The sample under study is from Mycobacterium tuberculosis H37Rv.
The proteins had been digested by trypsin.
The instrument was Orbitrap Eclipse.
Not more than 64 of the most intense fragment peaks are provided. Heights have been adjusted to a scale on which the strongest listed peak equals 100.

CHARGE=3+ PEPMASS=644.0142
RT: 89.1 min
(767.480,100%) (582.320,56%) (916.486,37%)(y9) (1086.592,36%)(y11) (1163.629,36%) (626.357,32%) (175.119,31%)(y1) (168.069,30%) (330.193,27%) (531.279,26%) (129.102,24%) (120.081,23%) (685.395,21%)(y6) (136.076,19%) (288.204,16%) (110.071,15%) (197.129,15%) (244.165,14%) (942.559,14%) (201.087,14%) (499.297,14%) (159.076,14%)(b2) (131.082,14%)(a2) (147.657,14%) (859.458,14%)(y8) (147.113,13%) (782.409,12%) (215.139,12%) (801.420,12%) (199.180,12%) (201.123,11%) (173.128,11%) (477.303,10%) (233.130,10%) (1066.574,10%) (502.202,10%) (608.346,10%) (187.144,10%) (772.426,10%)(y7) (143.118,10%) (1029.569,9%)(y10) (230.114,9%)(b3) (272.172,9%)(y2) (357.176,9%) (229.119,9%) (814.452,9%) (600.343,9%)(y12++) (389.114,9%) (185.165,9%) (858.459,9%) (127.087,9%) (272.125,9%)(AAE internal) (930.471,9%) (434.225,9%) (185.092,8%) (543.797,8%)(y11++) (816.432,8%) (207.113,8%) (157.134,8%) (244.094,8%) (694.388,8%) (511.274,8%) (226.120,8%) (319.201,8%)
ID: SAAEALSTIGLGSSDVAKPR
Conf.: secure, 99%
Formula: C81H140N24O30 | Monoisotopic mass: 1929.0167 Da | Mass error: +2.1 ppm | Backbone bonds with an ion: 11 of 19 | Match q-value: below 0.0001 | Source protein: Uncharacterized protein Rv1486c (Rv1486c, P9WLX3)